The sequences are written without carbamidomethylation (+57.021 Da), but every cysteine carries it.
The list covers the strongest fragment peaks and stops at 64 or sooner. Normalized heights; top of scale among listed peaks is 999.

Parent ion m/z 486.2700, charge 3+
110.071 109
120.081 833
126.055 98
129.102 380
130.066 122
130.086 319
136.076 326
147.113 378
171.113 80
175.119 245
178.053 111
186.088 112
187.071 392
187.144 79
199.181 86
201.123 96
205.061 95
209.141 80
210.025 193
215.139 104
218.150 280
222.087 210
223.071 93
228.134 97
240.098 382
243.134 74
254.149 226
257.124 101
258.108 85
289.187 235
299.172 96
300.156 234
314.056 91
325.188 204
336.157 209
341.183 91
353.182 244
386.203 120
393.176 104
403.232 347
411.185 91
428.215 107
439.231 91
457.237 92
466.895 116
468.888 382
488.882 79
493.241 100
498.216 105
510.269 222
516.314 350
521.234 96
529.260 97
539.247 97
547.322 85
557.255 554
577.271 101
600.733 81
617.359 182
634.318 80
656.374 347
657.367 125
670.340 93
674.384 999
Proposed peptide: [Acetyl]-QSLGELIGTLNAAK (prob. 0.99)
Theoretical neutral mass: 1455.7933 Da; Share of listed intensity explained: 58%; From protein: Triosephosphate isomerase (TPI1, P60174); Protein positions: 20-33
Annotated peaks: 129.102 y1-H2O; 130.086 y1-NH3; 147.113 y1; 171.113 int. LG; 186.088 int. NA; 187.071 int. GE; 187.144 int. TL-CO; 201.123 y2-NH3; 215.139 int. TL; 218.150 y2; 228.134 int. LN; 240.098 b2-H2O; 243.134 int. EL; 257.124 int. NAA; 258.108 b2; 289.187 y3; 299.172 int. LNA; 300.156 int. LGE; 353.182 b3-H2O; 386.203 y4-NH3; 403.232 y4; 411.185 b4-NH3; 428.215 b4; 516.314 y5; 529.260 a5; 539.247 b5-H2O; 557.255 b5; 617.359 y6; 656.374 y7-H2O; 670.340 b6; 674.384 y7

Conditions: Taxonomy: Homo sapiens. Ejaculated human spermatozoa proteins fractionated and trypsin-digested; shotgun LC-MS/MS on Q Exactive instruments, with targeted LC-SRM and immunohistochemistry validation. Experimental condition: material: ejaculated spermatozoa. The proteins were cleaved with trypsin. Peptide fragmentation: HCD.